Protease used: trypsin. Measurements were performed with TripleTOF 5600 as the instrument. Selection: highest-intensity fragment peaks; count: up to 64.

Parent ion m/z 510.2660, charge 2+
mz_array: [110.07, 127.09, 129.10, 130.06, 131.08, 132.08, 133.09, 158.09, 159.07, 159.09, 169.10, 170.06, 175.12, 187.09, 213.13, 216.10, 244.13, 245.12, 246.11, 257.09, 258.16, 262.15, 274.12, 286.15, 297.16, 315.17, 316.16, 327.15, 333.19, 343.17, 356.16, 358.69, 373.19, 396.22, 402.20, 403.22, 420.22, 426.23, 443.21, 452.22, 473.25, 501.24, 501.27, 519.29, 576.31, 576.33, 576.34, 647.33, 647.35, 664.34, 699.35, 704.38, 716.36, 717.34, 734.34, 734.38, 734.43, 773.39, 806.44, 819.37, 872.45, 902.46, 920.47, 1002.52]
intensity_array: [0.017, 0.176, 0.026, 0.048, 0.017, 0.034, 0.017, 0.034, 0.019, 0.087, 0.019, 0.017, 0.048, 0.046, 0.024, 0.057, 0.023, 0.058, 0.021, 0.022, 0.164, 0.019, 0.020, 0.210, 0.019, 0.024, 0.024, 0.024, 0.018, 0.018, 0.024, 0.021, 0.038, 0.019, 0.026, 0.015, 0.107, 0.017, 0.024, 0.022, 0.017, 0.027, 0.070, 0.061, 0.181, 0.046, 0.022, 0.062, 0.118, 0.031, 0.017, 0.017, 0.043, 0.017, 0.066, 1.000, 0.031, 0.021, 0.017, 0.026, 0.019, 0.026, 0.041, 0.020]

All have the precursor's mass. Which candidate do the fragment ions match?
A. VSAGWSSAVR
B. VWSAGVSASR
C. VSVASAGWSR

Choose B, VWSAGVSASR. Counting the matched b and y ions gives 5 for A, 11 for B and 3 for C.

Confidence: very strong, 99%
Peak identities:
ion	m/z
y(8)	734.38
b(2)	286.15
y(6)	576.31
a(2)	258.16
y(7)	647.35
y(4)	420.22
imm. W	159.09
parent-H2O++	501.27
y(5)	519.29
y(2)-NH3	245.12
internal SAG	216.10
y(1)	175.12
y(8)-H2O	716.36
b(3)	373.19
y(1)-NH3	158.09
b(5)	501.24
y(4)-H2O	402.20
y(7)-H2O++	315.17
y(3)-NH3	316.16
y(9)-NH3++	452.22
y(8)-H2O++	358.69
internal SA	159.07
y(2)	262.15
y(3)	333.19
y(8)-NH3	717.34
internal SA-CO	131.08